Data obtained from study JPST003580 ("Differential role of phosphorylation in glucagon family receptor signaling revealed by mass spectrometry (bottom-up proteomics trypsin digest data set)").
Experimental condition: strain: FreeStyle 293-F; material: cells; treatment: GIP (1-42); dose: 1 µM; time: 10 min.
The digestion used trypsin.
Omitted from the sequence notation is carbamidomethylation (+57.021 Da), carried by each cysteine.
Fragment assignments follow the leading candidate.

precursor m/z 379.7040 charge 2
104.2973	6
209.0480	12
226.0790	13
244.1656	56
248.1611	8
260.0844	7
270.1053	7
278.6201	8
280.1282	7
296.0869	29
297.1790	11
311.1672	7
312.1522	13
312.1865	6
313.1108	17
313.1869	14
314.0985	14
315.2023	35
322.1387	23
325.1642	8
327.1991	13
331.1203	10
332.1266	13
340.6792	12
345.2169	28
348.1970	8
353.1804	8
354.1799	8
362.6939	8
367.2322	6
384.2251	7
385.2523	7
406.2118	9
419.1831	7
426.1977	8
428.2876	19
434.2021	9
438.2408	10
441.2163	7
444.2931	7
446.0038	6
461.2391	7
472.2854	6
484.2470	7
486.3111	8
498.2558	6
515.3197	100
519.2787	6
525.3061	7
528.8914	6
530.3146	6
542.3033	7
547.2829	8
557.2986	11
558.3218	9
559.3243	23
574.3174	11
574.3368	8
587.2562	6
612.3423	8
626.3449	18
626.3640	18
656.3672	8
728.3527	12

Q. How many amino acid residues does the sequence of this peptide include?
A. 7 residues long.

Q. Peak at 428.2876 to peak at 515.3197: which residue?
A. The spacing of 87.0321 matches serine (S), whose residue mass is 87.0320.

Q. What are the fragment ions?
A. y2 (244.17), y3 (315.20), y4 (428.29), y5 (515.32), b3 (331.12), y6-NH3 (626.34), y6-H2O++ (313.19), b2-H2O (226.08), b3-H2O (313.11), b3-NH3 (314.10), b4-H2O (426.20)

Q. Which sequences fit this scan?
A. DQSIAPK
Estimated probability: 95%